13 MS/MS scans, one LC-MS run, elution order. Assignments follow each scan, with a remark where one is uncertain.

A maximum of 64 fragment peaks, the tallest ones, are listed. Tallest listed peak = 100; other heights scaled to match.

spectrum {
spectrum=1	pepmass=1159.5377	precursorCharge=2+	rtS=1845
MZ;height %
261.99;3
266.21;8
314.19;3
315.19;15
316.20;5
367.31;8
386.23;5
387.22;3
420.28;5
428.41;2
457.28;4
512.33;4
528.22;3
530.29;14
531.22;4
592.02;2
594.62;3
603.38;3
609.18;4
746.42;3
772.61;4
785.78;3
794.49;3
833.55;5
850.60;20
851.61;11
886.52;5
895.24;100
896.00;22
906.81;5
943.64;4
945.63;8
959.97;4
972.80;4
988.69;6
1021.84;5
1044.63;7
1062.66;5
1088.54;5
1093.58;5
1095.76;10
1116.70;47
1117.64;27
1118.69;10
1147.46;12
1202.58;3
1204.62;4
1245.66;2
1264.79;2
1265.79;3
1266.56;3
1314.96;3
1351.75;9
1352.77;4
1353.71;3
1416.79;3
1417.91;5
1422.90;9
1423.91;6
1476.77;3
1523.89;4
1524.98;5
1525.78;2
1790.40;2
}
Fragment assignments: 895.24 y20(2+) | 315.19 y3 | 530.29 b5 | 1422.90 y16 | 1351.75 y15 | 945.63 y21(2+) | 1044.63 y12-H2O | 1423.91 y16 iso1 | 1062.66 y12 | 386.23 y4 | 512.33 b5-H2O | 1352.77 y15 iso1 | 457.28 y5 | 609.18 b6-H2O | 1523.89 y17 | 531.22 b5 iso1 | 528.22 y6 | 314.19 b3 | 1264.79 y14
Suggested sequence: (+42.01)-AAEDTPPATASSDSSSTTAAAAPAK - medium, 75%; alternatively anything else - very low, 25%

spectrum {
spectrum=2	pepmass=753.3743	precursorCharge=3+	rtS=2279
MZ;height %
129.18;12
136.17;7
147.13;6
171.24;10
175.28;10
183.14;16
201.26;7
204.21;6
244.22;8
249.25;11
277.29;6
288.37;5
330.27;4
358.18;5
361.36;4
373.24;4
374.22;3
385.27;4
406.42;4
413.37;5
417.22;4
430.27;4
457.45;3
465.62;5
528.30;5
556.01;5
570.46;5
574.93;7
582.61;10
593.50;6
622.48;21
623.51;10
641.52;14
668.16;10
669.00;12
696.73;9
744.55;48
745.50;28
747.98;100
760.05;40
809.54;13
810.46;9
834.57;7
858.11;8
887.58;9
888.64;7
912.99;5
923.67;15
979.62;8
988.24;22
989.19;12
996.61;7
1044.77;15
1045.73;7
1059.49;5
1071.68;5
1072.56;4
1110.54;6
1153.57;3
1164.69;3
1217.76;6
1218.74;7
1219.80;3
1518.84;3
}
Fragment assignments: 760.05 y13(2+) | 988.24 y17(2+) | 622.48 y5 | 1044.77 y18(2+) | 923.67 y16(2+) | 641.52 b5 | 809.54 y14(2+) or a7 | 171.24 b1 | 623.51 y5 iso1 | 668.16 y11(2+) | 175.28 y1 | 996.61 y8 | 574.93 b10(2+) | 1110.54 y9 | 556.01 y9(2+) | 528.30 b4 | 413.37 b3 | 385.27 a3 | 361.36 y6(2+) | 1518.84 y13
Suggested sequence: (+42.01)-KLEDIVPSSHNC(+57.02)DVPHVNR - medium, 75%; alternatively anything else - very low, 25%

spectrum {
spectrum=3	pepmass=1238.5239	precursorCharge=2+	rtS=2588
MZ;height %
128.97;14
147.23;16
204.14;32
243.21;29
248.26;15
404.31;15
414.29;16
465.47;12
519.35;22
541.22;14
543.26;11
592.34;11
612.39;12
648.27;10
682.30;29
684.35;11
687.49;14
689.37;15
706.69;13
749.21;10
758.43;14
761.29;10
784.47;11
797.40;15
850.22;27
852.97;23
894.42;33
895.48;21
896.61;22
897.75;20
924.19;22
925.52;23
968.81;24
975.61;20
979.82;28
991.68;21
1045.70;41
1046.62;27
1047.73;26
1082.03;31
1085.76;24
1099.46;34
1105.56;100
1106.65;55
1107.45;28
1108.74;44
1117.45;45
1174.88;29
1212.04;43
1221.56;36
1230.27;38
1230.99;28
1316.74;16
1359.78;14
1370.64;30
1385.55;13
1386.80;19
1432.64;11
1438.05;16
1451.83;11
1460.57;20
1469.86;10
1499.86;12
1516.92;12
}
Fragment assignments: 1117.45 y22(2+) | 1108.74 y22-H2O(2+) | 1082.03 y21(2+) | 243.21 b2 | 682.30 y6 or b7-H2O | 519.35 y5 | 1460.57 y13 | 414.29 a4 | 147.23 y1 | 248.26 y2 | 404.31 y4 | 797.40 y7 | 687.49 y12(2+) | 128.97 y1-H2O | 784.47 b8-NH3
Suggested sequence: LEAQGNSTGGTSW(+15.99)DDGSDYDGVTK - very low, 35%; alternatively anything else - medium, 65%

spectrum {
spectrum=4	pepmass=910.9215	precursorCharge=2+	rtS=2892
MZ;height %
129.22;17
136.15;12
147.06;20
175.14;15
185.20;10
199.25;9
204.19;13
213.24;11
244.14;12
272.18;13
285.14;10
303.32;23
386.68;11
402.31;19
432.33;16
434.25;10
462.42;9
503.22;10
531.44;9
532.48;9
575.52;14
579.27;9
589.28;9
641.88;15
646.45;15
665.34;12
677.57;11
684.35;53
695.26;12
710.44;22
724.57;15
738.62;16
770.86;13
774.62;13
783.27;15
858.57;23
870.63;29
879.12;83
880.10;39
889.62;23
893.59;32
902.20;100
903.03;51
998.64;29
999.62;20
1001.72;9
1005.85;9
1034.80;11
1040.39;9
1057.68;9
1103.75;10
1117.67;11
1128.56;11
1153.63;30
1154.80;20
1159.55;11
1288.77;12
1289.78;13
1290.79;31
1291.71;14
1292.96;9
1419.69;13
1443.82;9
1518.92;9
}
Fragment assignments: 902.20 p-H2O(2+) | 1290.79 y12 | 1153.63 y11 | 303.32 y3 or b2 | 1154.80 y11 iso1 | 147.06 y1 | 402.31 y4 | 129.22 y1-H2O | 432.33 b3 | 646.45 y6 | 1291.71 y12 iso1 | 1419.69 b12 | 136.15 Y immonium | 503.22 a4 | 285.14 b2-H2O or y3-H2O | 1518.92 y14 or b13 | 531.44 b4
Suggested sequence: (+42.01)-LM(+15.99)EVHGDYTAEDVGVK - medium, 75%; alternatively anything else - very low, 25%

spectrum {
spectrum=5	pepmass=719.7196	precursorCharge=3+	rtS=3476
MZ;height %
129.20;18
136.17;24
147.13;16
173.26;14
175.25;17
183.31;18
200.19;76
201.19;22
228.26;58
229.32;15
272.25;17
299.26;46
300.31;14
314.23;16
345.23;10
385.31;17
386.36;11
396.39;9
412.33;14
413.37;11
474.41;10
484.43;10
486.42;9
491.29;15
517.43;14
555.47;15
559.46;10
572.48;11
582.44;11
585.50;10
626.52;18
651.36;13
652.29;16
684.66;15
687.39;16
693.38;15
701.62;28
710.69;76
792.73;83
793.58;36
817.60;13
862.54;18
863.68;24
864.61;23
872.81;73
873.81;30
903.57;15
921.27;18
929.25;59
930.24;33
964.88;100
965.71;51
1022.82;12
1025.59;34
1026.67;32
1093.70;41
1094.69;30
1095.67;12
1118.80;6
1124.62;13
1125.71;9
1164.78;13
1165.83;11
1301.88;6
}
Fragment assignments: 200.19 a2 | 710.69 b13(2+) | 228.26 b2 | 299.26 b3 | 701.62 b13-H2O(2+) | 272.25 y2 | 385.31 y3 | 175.25 y1 | 491.29 y8(2+) | 412.33 b4 | 585.50 y5 | 1118.80 y9
Suggested sequence: NIAIESNALIHDKH(+15.99)EALPR - low, 60%; alternatively NIAIESNALIH(+15.99)DKHEALPR - very low, 15%; alternatively anything else - very low, 25%
The site of the modification is ambiguous.

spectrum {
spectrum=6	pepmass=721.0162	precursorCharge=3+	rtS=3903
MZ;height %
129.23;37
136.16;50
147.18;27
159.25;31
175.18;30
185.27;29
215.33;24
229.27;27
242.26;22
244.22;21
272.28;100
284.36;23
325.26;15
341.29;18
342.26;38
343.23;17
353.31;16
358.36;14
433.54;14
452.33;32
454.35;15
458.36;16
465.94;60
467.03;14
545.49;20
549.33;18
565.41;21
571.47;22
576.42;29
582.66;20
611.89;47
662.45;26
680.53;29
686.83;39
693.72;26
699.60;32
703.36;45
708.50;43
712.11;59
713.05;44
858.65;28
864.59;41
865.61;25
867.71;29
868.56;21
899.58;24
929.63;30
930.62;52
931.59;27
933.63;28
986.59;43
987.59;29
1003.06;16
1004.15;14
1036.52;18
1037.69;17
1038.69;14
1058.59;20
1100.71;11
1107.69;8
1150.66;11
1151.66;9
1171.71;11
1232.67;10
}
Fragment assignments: 272.28 y2 | 136.16 Y immonium | 708.50 y6 | 864.59 y8 | 159.25 W immonium | 175.18 y1 | 680.53 b6 | 662.45 b6-H2O | 865.61 y8 iso1 | 284.36 b5(2+) | 582.66 b10-H2O(2+) | 545.49 y5 | 549.33 b5-H2O | 458.36 y4 | 353.31 b3 | 325.26 a3
Suggested sequence: SHQLTIWTDVDGVYSADPR with an M+1 precursor - high, 99%

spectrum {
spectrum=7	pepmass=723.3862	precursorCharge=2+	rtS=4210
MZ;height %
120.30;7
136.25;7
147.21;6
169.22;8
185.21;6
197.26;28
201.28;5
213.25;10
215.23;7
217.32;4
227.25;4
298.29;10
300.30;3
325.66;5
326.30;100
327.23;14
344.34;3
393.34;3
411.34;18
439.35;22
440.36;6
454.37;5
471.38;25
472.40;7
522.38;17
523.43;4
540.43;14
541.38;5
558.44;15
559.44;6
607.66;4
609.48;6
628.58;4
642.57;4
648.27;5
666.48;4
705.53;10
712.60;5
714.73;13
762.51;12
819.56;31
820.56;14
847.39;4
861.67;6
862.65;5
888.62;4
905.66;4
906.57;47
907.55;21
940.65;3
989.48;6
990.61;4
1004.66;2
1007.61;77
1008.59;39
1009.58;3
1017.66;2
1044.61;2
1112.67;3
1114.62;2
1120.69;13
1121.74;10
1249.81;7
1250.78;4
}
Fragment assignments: 326.30 b3 | 1007.61 y10 | 906.57 y9 | 1008.59 y10 iso1 | 819.56 y8 | 197.26 b2 | 471.38 y4 | 439.35 b4 | 907.55 y9 iso1 | 411.34 a4 | 522.38 b5-H2O | 558.44 y5 | 540.43 b5 | 820.56 y8 iso1 | 1120.69 y11 | 714.73 p-H2O(2+) | 762.51 y7 | 298.29 a3 | 705.53 y6 | 1121.74 y11 iso1 | 169.22 a2 | 120.30 F immonium | 472.40 y4 iso1 | 1249.81 y12 | 147.21 y1 | 609.48 b6-H2O | 440.36 b4 iso1 | 559.44 y5 iso1 | 454.37 y4-NH3 | 523.43 b5-H2O iso1 | 1250.78 y12 iso1 | 666.48 b7-H2O | 1044.61 a11
Suggested sequence: (+26.02)-IGEITSGGFSPNLK - fairly high, 90%

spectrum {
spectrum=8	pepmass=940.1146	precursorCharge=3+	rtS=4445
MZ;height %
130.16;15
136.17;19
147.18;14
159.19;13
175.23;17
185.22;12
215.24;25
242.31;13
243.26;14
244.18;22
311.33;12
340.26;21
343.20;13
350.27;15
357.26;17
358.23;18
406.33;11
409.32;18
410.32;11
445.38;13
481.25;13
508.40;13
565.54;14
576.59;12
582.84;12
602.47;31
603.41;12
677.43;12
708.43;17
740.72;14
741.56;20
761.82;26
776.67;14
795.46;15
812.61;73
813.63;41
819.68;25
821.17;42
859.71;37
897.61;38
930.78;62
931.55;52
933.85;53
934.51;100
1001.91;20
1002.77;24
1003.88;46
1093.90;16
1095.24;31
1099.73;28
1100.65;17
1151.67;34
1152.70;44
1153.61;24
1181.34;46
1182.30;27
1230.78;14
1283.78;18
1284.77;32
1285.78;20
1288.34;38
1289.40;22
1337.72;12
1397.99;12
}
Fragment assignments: 812.61 y8 | 1181.34 y21(2+) | 1003.88 b17(2+) | 1152.70 y20(2+) | 821.17 y22(3+) | 813.63 y8 iso1 | 1288.34 y23(2+) | 1095.24 y19(2+) | 602.47 y6 | 1099.73 y10 | 215.24 a2 | 340.26 b3-H2O | 1001.91 y18(2+) | 358.23 b3 | 1100.65 y10 iso1 | 175.23 y1 | 795.46 b14(2+) or y8-NH3 | 776.67 y14(2+) | 243.26 b2 | 1230.78 y22(2+) | 159.19 W immonium | 1337.72 b12 | 603.41 y6 iso1 | 406.33 y4
Suggested sequence: EIDVGDWHSNLAHDEWTPLPVSGSR with an M+1 precursor - high, 99%

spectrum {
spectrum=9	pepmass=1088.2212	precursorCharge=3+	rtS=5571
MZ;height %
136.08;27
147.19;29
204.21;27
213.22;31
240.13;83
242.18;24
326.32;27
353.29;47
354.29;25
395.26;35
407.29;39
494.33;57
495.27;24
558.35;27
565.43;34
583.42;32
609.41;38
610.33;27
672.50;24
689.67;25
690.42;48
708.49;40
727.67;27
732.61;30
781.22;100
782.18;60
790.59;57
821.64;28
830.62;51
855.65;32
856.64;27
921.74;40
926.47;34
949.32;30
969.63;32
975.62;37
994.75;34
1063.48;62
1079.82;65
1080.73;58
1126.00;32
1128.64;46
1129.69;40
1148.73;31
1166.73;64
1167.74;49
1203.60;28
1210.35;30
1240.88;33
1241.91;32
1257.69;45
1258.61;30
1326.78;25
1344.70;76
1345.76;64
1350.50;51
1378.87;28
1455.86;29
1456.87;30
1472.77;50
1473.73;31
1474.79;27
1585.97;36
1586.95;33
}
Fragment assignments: 781.22 b15-H2O(2+) | 240.13 b2 | 1344.70 y12 | 1079.82 b10 | 1345.76 y12 iso1 | 1166.73 b11 | 494.33 y4 | 1472.77 y13 | 1167.74 b11 iso1 | 353.29 b3 | 1128.64 y10 | 1257.69 y11 | 1129.69 y10 iso1 | 708.49 y6 | 921.74 b8 | 407.29 y3 | 609.41 y5 | 975.62 b9-NH3 | 1585.97 y14 | 994.75 b19-H2O(2+) | 926.47 y8 | 1586.95 y14 iso1 | 1126.00 b21(2+) | 855.65 y7 | 583.42 b5 | 1473.73 y13 iso1 | 1148.73 b11-H2O | 1258.61 y11 iso1 | 1455.86 y27(2+) | 147.19 y1 | 1378.87 b13 | 136.08 Y immonium | 204.21 y3(2+) | 1326.78 y12-H2O | 495.27 y4 iso1
Suggested sequence: (+26.02)-VNITEKPIASSPDLSVLQSEDSAFVDSPYK - medium, 80%; alternatively anything else - very low, 20%

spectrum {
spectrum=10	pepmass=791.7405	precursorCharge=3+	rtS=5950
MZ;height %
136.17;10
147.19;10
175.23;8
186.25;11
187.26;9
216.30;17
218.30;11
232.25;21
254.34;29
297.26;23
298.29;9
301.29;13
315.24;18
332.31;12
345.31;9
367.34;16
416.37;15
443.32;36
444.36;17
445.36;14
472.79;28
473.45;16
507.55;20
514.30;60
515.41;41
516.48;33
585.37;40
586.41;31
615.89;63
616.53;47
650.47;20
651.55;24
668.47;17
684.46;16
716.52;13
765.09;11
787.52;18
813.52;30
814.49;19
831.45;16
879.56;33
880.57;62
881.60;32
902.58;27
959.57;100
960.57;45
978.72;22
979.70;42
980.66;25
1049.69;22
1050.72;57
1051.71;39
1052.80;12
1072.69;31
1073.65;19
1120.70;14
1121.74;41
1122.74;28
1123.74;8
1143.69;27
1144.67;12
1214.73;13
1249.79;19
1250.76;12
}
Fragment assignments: 959.57 y10 | 615.89 b11(2+) | 960.57 y10 iso1 | 979.70 b19(2+) | 1072.69 y11 | 813.52 b7-H2O | 254.34 b2 | 902.58 y9 | 1143.69 y12 | 651.55 b12(2+) or b6-NH3 | 232.25 y2 | 650.47 b6-H2O | 1073.65 y11 iso1 | 787.52 y8 | 668.47 b6 | 831.45 b7 | 367.34 b3 | 416.37 y4 | 716.52 y7 | 1214.73 y13 | 1144.67 y12 iso1 | 136.17 Y immonium | 345.31 y3 | 175.23 y1
Suggested sequence: (+26.02)-VQLAETYLSQAALGDANADAIGR - medium, 65%; alternatively anything else - very low, 35%

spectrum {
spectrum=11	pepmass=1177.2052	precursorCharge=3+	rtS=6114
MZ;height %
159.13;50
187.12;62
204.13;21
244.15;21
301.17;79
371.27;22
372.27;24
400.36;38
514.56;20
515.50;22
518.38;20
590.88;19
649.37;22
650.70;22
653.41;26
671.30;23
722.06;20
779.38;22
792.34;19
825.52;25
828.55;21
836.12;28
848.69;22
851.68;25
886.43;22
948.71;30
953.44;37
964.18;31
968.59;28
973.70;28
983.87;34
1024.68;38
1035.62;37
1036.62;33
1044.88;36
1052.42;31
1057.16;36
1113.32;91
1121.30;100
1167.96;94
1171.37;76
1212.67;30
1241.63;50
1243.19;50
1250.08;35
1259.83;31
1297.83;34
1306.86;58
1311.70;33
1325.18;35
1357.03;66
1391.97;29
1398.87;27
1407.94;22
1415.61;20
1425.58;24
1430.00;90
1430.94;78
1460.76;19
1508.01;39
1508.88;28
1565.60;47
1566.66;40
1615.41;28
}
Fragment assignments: 1430.00 y23(2+) | 301.17 b3 | 187.12 b2 | 1306.86 b23(2+) or y21(2+) | 1241.63 y10 | 159.13 W immonium | 1565.60 y26(2+) | 1508.01 y25(2+) | 400.36 b4 | 953.44 y23(3+) | 1297.83 b23-H2O(2+) or y21-H2O(2+) | 653.41 b7-H2O | 372.27 a4 | 671.30 b7 | 848.69 y14(2+)
Suggested sequence: SVNVDGVM(+15.99)VDC(+57.02)WWGIVESHTPQVYNWSGYK with an M+1 precursor - medium, 65%; alternatively SVNVDGVMVDC(+57.02)W(+15.99)WGIVESHTPQVYNWSGYK with an M+1 precursor - very low, 10%; alternatively SVNVDGVMVDC(+57.02)WW(+15.99)GIVESHTPQVYNWSGYK with an M+1 precursor - very low, 10%; alternatively anything else - very low, 15%
The site of the modification is ambiguous.

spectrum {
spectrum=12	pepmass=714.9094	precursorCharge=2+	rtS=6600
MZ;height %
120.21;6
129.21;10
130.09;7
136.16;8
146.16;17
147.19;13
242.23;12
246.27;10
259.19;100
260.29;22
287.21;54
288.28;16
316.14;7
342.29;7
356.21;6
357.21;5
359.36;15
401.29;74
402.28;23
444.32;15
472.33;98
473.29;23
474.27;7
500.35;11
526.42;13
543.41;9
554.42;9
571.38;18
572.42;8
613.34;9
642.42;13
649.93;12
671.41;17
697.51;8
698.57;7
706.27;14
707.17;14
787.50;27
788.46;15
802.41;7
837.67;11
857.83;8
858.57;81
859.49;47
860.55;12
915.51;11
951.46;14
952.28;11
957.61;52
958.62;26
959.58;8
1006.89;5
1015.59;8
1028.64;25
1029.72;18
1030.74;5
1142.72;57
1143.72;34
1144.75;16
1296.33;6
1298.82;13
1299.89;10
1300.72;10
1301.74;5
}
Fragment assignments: 259.19 a2 | 472.33 b4 or y4 | 858.57 y8 | 401.29 b3 | 1142.72 y11 | 287.21 b2 | 957.61 y9 | 859.49 y8 iso1 | 1143.72 y11 iso1 | 787.50 y7 | 958.62 y9 iso1 | 1028.64 y10 | 402.28 b3 iso1 | 571.38 b5 | 1029.72 y10 iso1 | 788.46 y7 iso1 | 359.36 y3 | 444.32 a4 | 706.27 p-H2O(2+) | 642.42 b6 | 147.19 y1 | 129.21 y1-H2O | 246.27 y2 | 543.41 a5 | 554.42 b5-NH3 | 572.42 b5 iso1 | 342.29 y3-NH3 | 120.21 F immonium
Suggested sequence: (+26.02)-LFNAVAAEDLIVK - medium, 80%; alternatively anything else - very low, 20%

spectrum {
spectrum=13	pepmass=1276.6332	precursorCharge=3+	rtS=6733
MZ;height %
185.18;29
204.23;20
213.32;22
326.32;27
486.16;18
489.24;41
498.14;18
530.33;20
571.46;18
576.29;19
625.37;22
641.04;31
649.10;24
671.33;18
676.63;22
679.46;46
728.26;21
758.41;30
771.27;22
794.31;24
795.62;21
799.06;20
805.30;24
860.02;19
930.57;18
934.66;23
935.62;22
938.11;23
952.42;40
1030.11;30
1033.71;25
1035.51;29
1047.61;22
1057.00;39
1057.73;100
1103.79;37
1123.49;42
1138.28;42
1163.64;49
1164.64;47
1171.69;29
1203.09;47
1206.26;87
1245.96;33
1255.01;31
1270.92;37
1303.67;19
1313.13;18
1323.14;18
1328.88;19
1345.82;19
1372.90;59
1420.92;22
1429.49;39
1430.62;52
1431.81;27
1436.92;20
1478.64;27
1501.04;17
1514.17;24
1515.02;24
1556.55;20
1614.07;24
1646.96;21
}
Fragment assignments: 1372.90 y12 | 1203.09 y10 | 1057.00 y19(2+) | 1429.49 y26(2+) | 1103.79 y9 | 1171.69 b12 | 326.32 b3 | 1614.07 b16 | 213.32 b2 | 1328.88 y24(2+) | 486.16 b10(2+) | 1501.04 b15
Suggested sequence: LVLAC(+57.02)GGEAVNSVDDLTPESLGWAGLVYEHVLGEEK with an M+1 precursor - fairly high, 90%

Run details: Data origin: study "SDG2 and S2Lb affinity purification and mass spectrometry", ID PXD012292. The biological material was derived from Arabidopsis thaliana. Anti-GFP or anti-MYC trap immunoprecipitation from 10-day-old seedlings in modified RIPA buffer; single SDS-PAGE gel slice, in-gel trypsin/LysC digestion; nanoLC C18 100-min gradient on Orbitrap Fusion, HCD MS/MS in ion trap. The sample: material: seedlings; time: 10 days old. enzyme=trypsin. The instrument used was Orbitrap Fusion. MS2 resolution: low (0.5 m/z tolerance).